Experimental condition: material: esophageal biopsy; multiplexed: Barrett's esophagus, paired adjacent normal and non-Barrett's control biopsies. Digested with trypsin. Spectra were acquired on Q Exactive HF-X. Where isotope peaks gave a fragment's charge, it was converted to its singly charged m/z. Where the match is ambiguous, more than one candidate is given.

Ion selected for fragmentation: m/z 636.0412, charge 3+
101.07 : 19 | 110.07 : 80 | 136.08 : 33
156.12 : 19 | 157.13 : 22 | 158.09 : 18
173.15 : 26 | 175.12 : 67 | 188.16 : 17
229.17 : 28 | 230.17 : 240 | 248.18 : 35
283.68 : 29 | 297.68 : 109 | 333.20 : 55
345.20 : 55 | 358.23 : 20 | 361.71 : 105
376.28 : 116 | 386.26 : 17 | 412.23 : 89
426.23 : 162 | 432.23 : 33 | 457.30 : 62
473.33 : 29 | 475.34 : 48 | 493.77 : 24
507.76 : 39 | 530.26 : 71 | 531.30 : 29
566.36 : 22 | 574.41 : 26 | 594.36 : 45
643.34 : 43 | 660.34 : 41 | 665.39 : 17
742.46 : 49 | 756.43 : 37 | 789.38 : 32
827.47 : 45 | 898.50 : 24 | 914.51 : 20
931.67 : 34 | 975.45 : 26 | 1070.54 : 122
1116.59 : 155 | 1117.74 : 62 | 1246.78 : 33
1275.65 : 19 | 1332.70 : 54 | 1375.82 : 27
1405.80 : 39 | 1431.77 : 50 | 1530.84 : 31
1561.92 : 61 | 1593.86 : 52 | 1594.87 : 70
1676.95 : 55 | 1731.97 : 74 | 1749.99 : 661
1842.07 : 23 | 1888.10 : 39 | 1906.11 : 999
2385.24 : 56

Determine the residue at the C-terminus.
Lysine (K).

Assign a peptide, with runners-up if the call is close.
1. [+229.1629]-DSVEEGEK[+229.1629]VVK[+229.1629]	99%

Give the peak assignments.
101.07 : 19 [?] | 110.07 : 80 [?] | 136.08 : 33 [?]
156.12 : 19 [?] | 157.13 : 22 [?] | 158.09 : 18 [?]
173.15 : 26 [?] | 175.12 : 67 [?] | 188.16 : 17 [?]
229.17 : 28 [?] | 230.17 : 240 [whole tag] | 248.18 : 35 [?]
283.68 : 29 [?] | 297.68 : 109 [?] | 333.20 : 55 [?]
345.20 : 55 [b1] | 358.23 : 20 [?] | 361.71 : 105 [?]
376.28 : 116 [y1] | 386.26 : 17 [?] | 412.23 : 89 [?]
426.23 : 162 [?] | 432.23 : 33 [b2] | 457.30 : 62 [?]
473.33 : 29 [?] | 475.34 : 48 [y2] | 493.77 : 24 [?]
507.76 : 39 [?] | 530.26 : 71 [?] | 531.30 : 29 [b3]
566.36 : 22 [?] | 574.41 : 26 [y3] | 594.36 : 45 [?]
643.34 : 43 [?] | 660.34 : 41 [b4] | 665.39 : 17 [?]
742.46 : 49 [?] | 756.43 : 37 [?] | 789.38 : 32 [b5]
827.47 : 45 [?] | 898.50 : 24 [?] | 914.51 : 20 [?]
931.67 : 34 [y4] | 975.45 : 26 [b7] | 1070.54 : 122 [?]
1116.59 : 155 [?] | 1117.74 : 62 [y6] | 1246.78 : 33 [y7]
1275.65 : 19 [?] | 1332.70 : 54 [b8] | 1375.82 : 27 [y8]
1405.80 : 39 [?] | 1431.77 : 50 [b9] | 1530.84 : 31 [b10]
1561.92 : 61 [y10] | 1593.86 : 52 [?] | 1594.87 : 70 [?]
1676.95 : 55 [?] | 1731.97 : 74 [?] | 1749.99 : 661 [?]
1842.07 : 23 [?] | 1888.10 : 39 [?] | 1906.11 : 999 [precursor]
2385.24 : 56 [?]

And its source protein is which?
Peroxisomal multifunctional enzyme type 2 (HSD17B4, P51659), residues 74 to 84.